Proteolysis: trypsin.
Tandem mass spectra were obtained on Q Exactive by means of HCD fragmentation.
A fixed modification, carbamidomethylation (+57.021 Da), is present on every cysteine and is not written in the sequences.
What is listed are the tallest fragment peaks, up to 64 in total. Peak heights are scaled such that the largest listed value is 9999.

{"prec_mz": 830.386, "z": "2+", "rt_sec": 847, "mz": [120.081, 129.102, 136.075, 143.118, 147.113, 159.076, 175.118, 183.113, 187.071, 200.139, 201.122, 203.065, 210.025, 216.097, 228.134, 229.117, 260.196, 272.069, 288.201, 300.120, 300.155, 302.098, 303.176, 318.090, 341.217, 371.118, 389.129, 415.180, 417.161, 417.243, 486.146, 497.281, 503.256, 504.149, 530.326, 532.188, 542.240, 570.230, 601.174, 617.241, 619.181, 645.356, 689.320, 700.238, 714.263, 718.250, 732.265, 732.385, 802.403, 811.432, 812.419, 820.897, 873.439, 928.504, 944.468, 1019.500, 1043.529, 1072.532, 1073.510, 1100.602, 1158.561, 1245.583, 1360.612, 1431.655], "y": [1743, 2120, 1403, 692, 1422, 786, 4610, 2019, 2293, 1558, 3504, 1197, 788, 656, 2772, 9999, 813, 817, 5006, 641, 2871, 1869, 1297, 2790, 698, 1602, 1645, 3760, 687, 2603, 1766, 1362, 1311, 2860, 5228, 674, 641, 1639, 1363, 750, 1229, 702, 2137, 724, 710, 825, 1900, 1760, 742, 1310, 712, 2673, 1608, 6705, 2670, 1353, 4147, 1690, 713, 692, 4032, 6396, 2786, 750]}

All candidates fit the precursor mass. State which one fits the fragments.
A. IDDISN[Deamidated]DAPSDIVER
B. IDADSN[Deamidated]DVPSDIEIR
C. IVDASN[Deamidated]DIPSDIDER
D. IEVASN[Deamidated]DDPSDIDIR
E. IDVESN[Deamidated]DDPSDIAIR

IDADSN[Deamidated]DVPSDIEIR, option B.

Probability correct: 0.99
Ions assigned: y(1) = 175.118; y(2) = 288.201; y(3) = 417.243; y(4) = 530.326; y(5) = 645.356; y(6) = 732.385; y(8) = 928.504; y(9) = 1043.529; y(10) = 1158.561; y(11) = 1245.583; y(12) = 1360.612; y(13) = 1431.655; b(2) = 229.117; b(3) = 300.155; b(4) = 415.180; b(6) = 617.241; b(7) = 732.265; y(7)-H2O = 811.432; y(7)-NH3 = 812.419; b(7)-H2O = 714.263; a(2) = 201.122; internal DA-CO = 159.076; internal DA = 187.071; internal DS = 203.065; internal PSD = 300.120; internal DAD = 302.098; internal DSN[Deamidated] = 318.090; internal DADS = 389.129; internal SN[Deamidated]DV = 417.161; internal PSDIE = 542.240